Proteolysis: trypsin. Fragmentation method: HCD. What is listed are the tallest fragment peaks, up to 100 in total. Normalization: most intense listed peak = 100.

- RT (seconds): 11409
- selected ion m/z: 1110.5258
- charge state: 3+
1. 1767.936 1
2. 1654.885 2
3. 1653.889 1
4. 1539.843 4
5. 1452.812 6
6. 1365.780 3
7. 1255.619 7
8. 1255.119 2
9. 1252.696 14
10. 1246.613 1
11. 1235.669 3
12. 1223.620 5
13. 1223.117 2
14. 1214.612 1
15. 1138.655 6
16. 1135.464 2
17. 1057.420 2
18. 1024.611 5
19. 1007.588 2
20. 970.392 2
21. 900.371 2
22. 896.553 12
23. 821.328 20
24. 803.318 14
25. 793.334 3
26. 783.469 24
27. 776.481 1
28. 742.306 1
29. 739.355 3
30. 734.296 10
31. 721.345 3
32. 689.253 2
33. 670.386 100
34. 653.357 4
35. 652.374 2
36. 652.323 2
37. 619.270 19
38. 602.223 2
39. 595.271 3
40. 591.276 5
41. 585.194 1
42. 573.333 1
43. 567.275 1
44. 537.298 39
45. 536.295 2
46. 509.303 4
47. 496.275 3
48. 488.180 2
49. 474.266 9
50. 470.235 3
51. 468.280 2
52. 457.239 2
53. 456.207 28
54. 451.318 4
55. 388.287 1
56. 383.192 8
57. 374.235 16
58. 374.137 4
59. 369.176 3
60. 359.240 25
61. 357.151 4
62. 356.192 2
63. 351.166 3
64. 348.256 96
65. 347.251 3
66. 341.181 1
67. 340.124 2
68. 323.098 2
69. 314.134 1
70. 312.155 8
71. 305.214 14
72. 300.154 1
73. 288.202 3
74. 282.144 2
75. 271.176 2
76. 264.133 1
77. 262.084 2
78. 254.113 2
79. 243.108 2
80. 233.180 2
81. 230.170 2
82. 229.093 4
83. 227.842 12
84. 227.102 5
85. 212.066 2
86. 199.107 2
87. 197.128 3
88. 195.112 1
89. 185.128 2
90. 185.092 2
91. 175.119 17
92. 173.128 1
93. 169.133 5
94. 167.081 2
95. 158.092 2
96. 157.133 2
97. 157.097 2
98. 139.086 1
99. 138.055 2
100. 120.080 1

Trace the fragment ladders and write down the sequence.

Precursor m/z 1110.5258, charge 3+, neutral mass 3328.556 Da.

y ions, from the C-terminus, starting at water plus a proton (19.018):
y1 175.119: +156.101 = R
y2 288.202: +113.083 = L/I
y3 359.240: +71.038 = A
y4 474.266: +115.026 = D
y5 573.333: +99.067 = V
y6 670.386: +97.053 = P
y7 783.469: +113.083 = L/I
y8 896.553: +113.084 = L/I
y9 1024.611: +128.058 = Q
y10 1138.655: +114.044 = N
y11 1252.696: +114.041 = N
y12 1365.780: +113.084 = L/I
y13 1452.812: +87.032 = S
y14 1539.843: +87.031 = S
y15 1653.889: +114.046 = N
y16 1767.936: +114.047 = N
From the last y ion to the intact peptide (MH+): 1561.63 = residues left unassigned

Start at 1.007 (a proton) and follow the b series from the N-terminus:
b1 456.207: +455.200 = C(+47.98) with the terminal +304.21
b2 619.270: +163.063 = Y
b3 734.296: +115.026 = D
b4 821.328: +87.032 = S

Across the two ladders, b 821.328 to the complement of y 1767.936: 741.31 = residues left unassigned

Combined: (+304.21)-C(+47.98)YDS<gap 741.31>NNSSLNNQLLPVDALR. These steps give only the mass of each gap. Leu and Ile weigh the same, so both are written L.

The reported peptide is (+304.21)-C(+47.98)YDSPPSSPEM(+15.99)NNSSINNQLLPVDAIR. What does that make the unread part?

741.31 Da is PPSSPEM(+15.99), whose residues add up to 741.300.
Its calculated mass is 3328.551 Da, and the precursor gives 3328.556.

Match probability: 0.90
Peak annotations: 175.12 y1 +R | 288.20 y2 +I | 359.24 y3 +A | 474.27 y4 +D | 573.33 y5 +V | 670.39 y6 +P | 783.47 y7 +L | 896.55 y8 +L | 1024.61 y9 +Q | 1138.66 y10 +N | 1252.70 y11 +N | 1365.78 y12 +I | 1452.81 y13 +S | 1539.84 y14 +S | 1653.89 y15 +N | 1767.94 y16 +N | 1255.12 y23(2+) | 456.21 b1 +(+304.21)-C(+47.98) | 619.27 b2 +Y | 734.30 b3 +D | 821.33 b4 +S | 158.09 y1-NH3 | 271.18 y2-NH3 | 457.24 y4-NH3 | 652.37 y6-H2O | 653.36 y6-NH3 | 1007.59 y9-NH3 | 1235.67 y11-NH3 | 1223.12 y23-CH4SO(2+) | 1246.61 y23-NH3(2+) | 803.32 b4-H2O | 900.37 b5-H2O | 591.28 a2 | 793.33 a4 | 157.10 internal SP-CO | 157.13 internal AI-CO | 167.08 internal SP-H2O | 169.13 internal PV-CO | 185.09 internal SP | 185.13 internal AI | 195.11 internal PP | 197.13 internal PV | 199.11 internal PE-CO | 227.10 internal PE | 229.09 internal NN | 243.11 internal NQ | 262.08 internal M(+15.99)N | 264.13 internal SPP-H2O | 282.14 internal SPP | 300.15 internal DAI | 312.16 internal PVD | 314.13 internal SPE | 356.19 internal NQL | 357.15 internal NNQ | 369.18 internal SPPS | 374.14 internal PEM(+15.99) | 383.19 internal PVDA | 470.24 internal INNQ | 488.18 internal PEM(+15.99)N | 496.28 internal PVDAI | 595.27 internal PPSSPE | 602.22 internal PEM(+15.99)NN | 689.25 internal PEM(+15.99)NNS | 305.21 whole tag | 1223.62 y23-CH4SO(2+) iso1 | 1654.89 y15 iso1